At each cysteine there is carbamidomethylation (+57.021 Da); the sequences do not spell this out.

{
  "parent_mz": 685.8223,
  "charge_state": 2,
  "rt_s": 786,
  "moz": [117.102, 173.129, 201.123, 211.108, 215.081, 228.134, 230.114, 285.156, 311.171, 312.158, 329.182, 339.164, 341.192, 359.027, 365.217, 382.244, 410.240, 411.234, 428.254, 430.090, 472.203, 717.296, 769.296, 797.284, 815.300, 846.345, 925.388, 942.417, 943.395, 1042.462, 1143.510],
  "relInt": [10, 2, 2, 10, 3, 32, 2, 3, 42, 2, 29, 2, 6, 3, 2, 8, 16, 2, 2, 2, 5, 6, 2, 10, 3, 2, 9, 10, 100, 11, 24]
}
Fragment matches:
ion	m/z
y(8)+	943.395
b(3)-H2O+	311.171
b(2)+	228.134
b(3)+	329.182
y(10)+	1143.510
b(4)-H2O+	410.240
y(9)+	1042.462
b(2)-NH3+	211.108
y(8)-H2O+	925.388
y(6)+	717.296
y(3)+	341.192
y(8)++	472.203
internal-QT	230.114
internal-TV-CO	173.129
b(3)-NH3+	312.158
y(7)+	846.345
internal-TV	201.123
b(4)+	428.254
Suggested sequence: VQTVPQ[Deamidated]TCDGHK
Probability correct: 0.99
Modified residues: deamidation on Q6
Theoretical neutral mass: 1369.6296 Da
Error: +0.3 ppm
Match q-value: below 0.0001
From protein: Pregnancy zone protein (PZP, P20742)
Location: 1351-1362
Protein's organism: Homo sapiens
Measured neutral mass: 1369.630 Da

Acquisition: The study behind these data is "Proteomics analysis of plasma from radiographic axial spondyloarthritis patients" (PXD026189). The sample analysed here came from Homo sapiens. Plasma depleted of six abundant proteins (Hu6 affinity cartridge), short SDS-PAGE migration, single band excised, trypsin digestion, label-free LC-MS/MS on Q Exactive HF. Protein cleavage by trypsin. Spectrometer: Q Exactive HF.